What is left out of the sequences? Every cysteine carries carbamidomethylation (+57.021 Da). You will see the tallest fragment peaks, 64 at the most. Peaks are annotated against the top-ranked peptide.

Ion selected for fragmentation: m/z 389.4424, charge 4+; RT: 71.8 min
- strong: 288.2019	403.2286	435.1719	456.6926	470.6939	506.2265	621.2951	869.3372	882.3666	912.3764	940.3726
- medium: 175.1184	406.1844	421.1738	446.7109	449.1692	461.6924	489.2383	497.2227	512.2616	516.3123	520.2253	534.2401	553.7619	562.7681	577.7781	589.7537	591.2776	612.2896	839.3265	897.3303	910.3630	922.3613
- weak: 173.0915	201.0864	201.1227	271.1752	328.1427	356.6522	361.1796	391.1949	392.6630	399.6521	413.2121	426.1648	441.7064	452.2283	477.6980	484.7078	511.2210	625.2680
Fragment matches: 173.09 is a2, 175.12 is y1, 201.09 is b2, 271.18 is y2-NH3, 288.20 is y2, 403.23 is y3, 446.71 is y8-H2O²⁺, 512.26 is y9²⁺, 516.31 is y4, 577.78 is y10²⁺, 612.29 is y11-H2O²⁺, 621.30 is y11²⁺, 869.34 is b8, 912.38 is a9, 922.36 is b9-H2O, 940.37 is b9
Suggested sequence: AEISMLEGAVLDIR, carrying a calcium ion in place of two protons (+37.947 Da) at an undetermined site - probable
Protein match: Glutathione S-transferase class-mu 26 kDa isozyme (P08515)
Protein positions: 90-103
Taxon: Schistosoma japonicum

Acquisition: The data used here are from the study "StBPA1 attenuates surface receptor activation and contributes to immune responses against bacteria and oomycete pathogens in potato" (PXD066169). Origin (species): Solanum tuberosum. The sample: material: recombinant protein (GST-StBPA) in vitro kinase reaction; treatment: MBP-StBAK1 kinase domain. The protease used was trypsin. MS/MS acquired on Q Exactive.